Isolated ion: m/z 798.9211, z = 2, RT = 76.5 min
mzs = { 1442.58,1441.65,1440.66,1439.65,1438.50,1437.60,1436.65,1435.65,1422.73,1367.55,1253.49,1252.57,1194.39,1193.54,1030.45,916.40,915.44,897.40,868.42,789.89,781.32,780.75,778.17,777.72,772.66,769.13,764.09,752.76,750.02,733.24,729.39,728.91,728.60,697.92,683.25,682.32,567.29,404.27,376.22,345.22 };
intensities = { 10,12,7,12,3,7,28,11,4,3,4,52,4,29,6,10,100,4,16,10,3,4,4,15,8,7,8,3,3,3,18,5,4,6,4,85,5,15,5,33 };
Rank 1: [TMTpro]-VYDWPTADGLR
Match probability: 99%
Mods: a TMTpro tag on the N-terminus
Molecular formula: C67[13C]7H110N16[15N]2O21
Monoisotopic mass: 1595.8268 Da
Precursor error: +0.5 ppm
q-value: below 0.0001
Protein: Uncharacterized protein (KY5_0314, A0A291Q162)
Position in protein: 22-32
Taxon: Streptomyces formicae
Order not fixed by the main ion series: P5-D8, G9-L10
Interpreted peaks: y(8)+ at 915.44, b(3)+ at 682.32, b(8)+ at 1252.57, y(3)+ at 345.22, y(10)+ at 1193.54, y(7)+ at 729.39, b(4)+ at 868.42, b(1)+ at 404.27, y(8)+ iso1 at 916.40, prec-H2O++ at 789.89, y(9)+ at 1030.45, a(1)+ at 376.22, b(2)+ at 567.29, b(3)+ iso1 at 683.25, b(10)+ at 1422.73, b(8)+ iso1 at 1253.49, y(10)+ iso1 at 1194.39, y(8)-H2O+ at 897.40

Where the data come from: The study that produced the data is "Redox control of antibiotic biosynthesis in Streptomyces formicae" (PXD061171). The analysed material came from Streptomyces formicae. The sample: material: whole-cell biomass; medium: SFM agar; time: 5 days growth. Proteins were proteolysed with trypsin. Instrument used: Orbitrap Eclipse. Fragmentation used: CID. Low-resolution MS/MS; allow 0.5 m/z on fragment masses.